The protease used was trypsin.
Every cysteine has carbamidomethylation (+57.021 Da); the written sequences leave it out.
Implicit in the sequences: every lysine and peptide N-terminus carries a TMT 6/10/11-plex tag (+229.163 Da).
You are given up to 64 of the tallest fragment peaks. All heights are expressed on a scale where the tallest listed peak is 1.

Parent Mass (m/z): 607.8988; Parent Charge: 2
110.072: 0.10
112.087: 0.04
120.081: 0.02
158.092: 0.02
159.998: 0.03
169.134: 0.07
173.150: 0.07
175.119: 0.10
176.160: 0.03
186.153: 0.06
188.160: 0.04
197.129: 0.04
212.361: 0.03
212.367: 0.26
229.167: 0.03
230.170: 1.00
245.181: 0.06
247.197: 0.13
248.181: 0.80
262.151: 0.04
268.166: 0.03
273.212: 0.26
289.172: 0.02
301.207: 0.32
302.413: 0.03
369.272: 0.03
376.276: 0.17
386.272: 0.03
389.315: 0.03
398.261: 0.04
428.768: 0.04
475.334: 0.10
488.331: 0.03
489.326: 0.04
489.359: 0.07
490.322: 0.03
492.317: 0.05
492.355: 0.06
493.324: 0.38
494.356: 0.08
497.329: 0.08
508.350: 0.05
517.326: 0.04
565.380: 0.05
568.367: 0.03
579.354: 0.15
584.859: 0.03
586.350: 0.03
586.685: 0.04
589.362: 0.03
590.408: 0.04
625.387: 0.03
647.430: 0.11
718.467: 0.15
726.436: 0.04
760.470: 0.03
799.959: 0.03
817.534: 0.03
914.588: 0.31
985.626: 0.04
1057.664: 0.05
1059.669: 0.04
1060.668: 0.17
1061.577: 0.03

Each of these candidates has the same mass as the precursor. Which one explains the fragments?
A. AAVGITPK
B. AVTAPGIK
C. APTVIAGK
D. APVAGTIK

D: APVAGTIK. Matched b and y ions stand at 3 for A, 5 for B, 5 for C and 13 for D.

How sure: 99%
Peak annotations: 376.276: y1, 489.359: y2, 590.408: y3, 647.430: y4, 718.467: y5, 817.534: y6, 914.588: y7, 301.207: b1, 398.261: b2, 497.329: b3, 568.367: b4, 625.387: b5, 726.436: b6, 273.212: a1, 268.166: internal PVA, 230.170: tag ion